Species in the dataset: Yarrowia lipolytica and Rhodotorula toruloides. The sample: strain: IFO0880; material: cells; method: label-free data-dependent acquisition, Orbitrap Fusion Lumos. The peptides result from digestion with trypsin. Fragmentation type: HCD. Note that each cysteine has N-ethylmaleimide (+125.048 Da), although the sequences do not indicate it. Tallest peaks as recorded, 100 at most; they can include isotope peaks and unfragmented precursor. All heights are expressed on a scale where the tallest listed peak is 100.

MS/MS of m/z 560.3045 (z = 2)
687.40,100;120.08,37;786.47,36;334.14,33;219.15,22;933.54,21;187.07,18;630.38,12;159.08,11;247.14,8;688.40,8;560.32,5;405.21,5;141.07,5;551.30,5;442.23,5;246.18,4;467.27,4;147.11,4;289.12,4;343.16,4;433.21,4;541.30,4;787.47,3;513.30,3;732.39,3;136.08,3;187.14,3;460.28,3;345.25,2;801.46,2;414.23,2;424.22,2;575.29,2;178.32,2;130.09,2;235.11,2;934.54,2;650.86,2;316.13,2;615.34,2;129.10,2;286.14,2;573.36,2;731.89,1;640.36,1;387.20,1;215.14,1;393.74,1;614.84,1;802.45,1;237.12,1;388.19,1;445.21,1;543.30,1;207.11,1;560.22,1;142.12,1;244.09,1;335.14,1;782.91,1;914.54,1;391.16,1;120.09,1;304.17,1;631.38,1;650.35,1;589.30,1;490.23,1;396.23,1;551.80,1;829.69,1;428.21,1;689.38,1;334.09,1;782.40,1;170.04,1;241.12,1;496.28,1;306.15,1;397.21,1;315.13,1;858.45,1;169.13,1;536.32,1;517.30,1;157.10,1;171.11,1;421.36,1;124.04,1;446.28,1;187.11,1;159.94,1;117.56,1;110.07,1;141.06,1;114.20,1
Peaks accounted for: 120.08 F immonium | 129.10 y1-H2O | 130.09 y1-NH3 | 147.11 y1 | 157.10 int(VG) | 159.08 a2 | 171.11 int(GL) | 187.07 b2 | 219.15 int(FV-CO) | 246.18 y2 | 247.14 int(FV) | 286.14 int(GLD) | 304.17 int(FVG) | 306.15 a3 | 316.13 b3-H2O | 334.14 b3 | 335.14 b3 isotope | 343.16 int(GGLD) | 345.25 y3 | 393.74 y8++ | 405.21 a4 | 433.21 b4 | 460.28 y4 | 467.27 y9++ | 490.23 b5 | 551.30 p-H2O++ | 551.80 p-H2O++ isotope | 573.36 y5 | 630.38 y6 | 631.38 y6 isotope | 687.40 y7 | 786.47 y8 | 787.47 y8 isotope | 933.54 y9 | 934.54 y9 isotope
Proposed peptide: GEFVGGLDVVK
Match confidence: 99%
Modified residues: none
Formula: C51H82N12O16
Calculated mass: 1118.5972 Da
Precursor error: -2.4 ppm
Share of listed intensity explained: 78%
Bonds covered: 9 of 10
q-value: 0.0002